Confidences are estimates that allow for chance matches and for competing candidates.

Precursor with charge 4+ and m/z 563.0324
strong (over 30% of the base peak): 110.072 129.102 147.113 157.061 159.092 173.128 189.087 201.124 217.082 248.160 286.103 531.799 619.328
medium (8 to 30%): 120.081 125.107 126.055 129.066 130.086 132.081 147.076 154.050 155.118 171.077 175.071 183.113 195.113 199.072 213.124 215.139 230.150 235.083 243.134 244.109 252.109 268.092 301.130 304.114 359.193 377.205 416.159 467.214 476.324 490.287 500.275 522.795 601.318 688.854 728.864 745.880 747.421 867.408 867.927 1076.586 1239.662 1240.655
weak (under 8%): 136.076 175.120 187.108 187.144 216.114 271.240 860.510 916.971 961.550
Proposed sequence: LSSEVGWNHYDTIKELETK (prob. 99%)
Mods: none; Elemental formula: C100H153N25O34; Calculated monoisotopic mass: 2248.1012 Da; Error: -0.3 ppm; Matched intensity: 76%; Cleavages seen: 14 of 18; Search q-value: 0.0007
Annotation:
110.072: H immonium
129.102: y1-H2O+
130.086: y1-NH3+
136.076: Y immonium
147.076: int(SS-CO)
147.113: y1+
157.061: int(SS-H2O)
159.092: W immonium
173.128: a2+
175.071: int(SS)
183.113: b2-H2O+
187.144: int(TI-CO)
189.087: int(SE-CO)
199.072: int(SE-H2O)
201.124: b2+
215.139: int(TI)
216.114: int(GW-CO)
217.082: int(SE)
230.150: y2-H2O+
243.134: int(EL)
244.109: int(GW)
248.160: y2+
252.109: int(NH)
286.103: int(SSE-H2O)
301.130: int(WN)
304.114: int(SSE)
359.193: y3-H2O+
377.205: y3+
416.159: int(HYD)
490.287: y4+
500.275: int(KELE)
601.318: y5-H2O+
619.328: y5+
688.854: y11++
745.880: y12++
747.421: y6+
860.510: y7+
916.971: y15++
961.550: y8+
1076.586: y9+
1239.662: y10+
1240.655: y10+ isotope

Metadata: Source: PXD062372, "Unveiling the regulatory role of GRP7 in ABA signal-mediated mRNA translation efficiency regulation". organism=Arabidopsis thaliana. The sample: material: seedlings, 3 days old; strain: Col-0; genotype: pACTIN2::FLAG-eL18y transgenic; extract: anti-FLAG immunoprecipitate; method: in-gel digest, nanoLC-MS/MS Q Exactive. For digestion, trypsin was used. Method used for fragmentation: HCD.